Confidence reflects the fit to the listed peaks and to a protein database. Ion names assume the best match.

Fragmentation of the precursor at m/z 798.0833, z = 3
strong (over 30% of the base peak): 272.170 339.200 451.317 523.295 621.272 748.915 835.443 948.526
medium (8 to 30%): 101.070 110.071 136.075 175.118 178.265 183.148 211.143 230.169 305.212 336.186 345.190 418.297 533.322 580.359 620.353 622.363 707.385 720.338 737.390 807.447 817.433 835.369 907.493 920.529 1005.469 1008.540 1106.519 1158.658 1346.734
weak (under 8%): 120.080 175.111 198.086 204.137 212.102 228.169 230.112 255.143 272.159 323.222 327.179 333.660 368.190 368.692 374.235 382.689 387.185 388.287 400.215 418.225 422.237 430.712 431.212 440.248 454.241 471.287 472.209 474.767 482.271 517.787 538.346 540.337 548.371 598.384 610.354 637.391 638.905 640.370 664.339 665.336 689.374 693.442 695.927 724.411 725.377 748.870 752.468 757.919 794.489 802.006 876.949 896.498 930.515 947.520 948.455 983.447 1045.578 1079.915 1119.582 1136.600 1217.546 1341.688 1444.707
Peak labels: b6 at 948.526, b5 at 835.443, y2 at 272.170, y5 at 621.272, y5-H3PO4 at 523.295, QLP internal at 339.200, LP-CO internal at 183.148, y9-H3PO4 at 907.493, y6-H3PO4 at 622.363, y10-H3PO4 at 1008.540, LP internal at 211.143, b2 at 533.322, b5-H2O at 817.433, y7-H3PO4 at 737.390, y13-H3PO4 at 1346.734, b8 at 1158.658, a5 at 807.447, a6 at 920.529, y6 at 720.338, b1 at 418.297, b3 at 620.353, y1 at 175.118, whole tag at 305.212, y9 at 1005.469, y10 at 1106.519, b4 at 707.385, y7 at 835.369, imm Q at 101.070, PLQT internal at 440.248, QT internal at 230.112, b4-H2O at 689.374, y11-H3PO4 at 1136.600, b7 at 1045.578, y13 at 1444.707, y8 at 948.455, y11-NH3 at 1217.546, LQTG internal at 400.215, b6-H2O at 930.515, PLQTGL internal at 610.354, TGLD internal at 387.185, y2-NH3 at 255.143, TGL internal at 272.159, QT-H2O internal at 212.102
Leading candidate: [TMTpro]-LDSSQLPLQTGLDVPAT[Phospho]PR
Match confidence: secure
PTMs: a TMTpro tag on the N-terminus and phosphorylation on T17
Monoisotopic mass: 2391.2371 Da
Precursor mass error: -3.8 ppm
Matched intensity: 67%
Neutral mass: 2391.228 Da
Order not shown by the fragments: P15-T17

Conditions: The sample: fraction: 7. The protein sample was treated with trypsin for digestion. Fragmentation was done with HCD.